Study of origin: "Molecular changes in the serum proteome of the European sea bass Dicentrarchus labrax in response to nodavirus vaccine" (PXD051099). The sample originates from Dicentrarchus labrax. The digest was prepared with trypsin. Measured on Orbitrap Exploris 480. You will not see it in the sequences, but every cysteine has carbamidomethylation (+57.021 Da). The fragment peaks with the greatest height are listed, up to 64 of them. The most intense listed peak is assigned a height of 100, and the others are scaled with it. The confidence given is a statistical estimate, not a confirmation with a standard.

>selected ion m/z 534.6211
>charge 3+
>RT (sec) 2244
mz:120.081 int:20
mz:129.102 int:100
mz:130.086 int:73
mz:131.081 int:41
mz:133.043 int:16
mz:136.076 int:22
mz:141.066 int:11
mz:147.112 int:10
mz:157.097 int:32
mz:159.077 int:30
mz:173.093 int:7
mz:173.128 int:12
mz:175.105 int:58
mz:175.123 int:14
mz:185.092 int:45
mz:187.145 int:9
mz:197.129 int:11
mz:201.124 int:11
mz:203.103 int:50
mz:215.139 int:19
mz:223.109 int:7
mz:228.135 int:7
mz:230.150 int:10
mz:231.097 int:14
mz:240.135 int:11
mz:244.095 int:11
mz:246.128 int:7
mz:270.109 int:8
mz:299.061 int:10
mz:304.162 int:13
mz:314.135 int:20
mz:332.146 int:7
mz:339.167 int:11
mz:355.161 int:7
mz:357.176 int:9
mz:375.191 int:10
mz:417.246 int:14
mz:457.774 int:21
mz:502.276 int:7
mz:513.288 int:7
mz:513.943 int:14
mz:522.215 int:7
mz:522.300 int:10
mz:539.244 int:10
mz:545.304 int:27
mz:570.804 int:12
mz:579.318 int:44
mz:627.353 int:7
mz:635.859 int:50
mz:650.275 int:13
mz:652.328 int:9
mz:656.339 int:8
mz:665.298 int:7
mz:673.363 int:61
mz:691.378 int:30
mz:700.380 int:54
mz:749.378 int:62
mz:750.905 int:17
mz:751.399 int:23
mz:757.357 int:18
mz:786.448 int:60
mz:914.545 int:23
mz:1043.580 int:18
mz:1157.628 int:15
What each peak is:
* 304.162 = y2
* 417.246 = y3
* 545.304 = y4
* 673.363 = y5
* 786.448 = y6
* 914.545 = y7
* 457.774 = y7++
* 1043.580 = y8
* 522.300 = y8++
* 1157.628 = y9
* 579.318 = y9++
* 635.859 = y10++
* 700.380 = y11++
* 750.905 = y12++
* 203.103 = b2
* 332.146 = b3
* 656.339 = y5-NH3
* 513.288 = y8-H2O++
* 570.804 = y9-NH3++
* 627.353 = y10-NH3++
* 691.378 = y11-H2O++
* 185.092 = b2-H2O
* 314.135 = b3-H2O
* 228.135 = int(LN)
* 231.097 = int(TE)
* 244.095 = int(NE)
* 339.167 = int(ELN-H2O)
* 357.176 = int(ELN)
ID: TTELNEKIQQIER
Chance of being right: 99%
Calculated monoisotopic mass: 1600.8420 Da | Intensity explained: 48% | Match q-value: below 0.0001 | Source protein: B30.2/SPRY domain-containing protein (si:ch211-14a17.10, A0A8P4GA14) | Residues: 190-202 | Protein's organism: Dicentrarchus labrax | Observed mass: 1600.841 Da | Order not fixed by the main ion series: E12-R13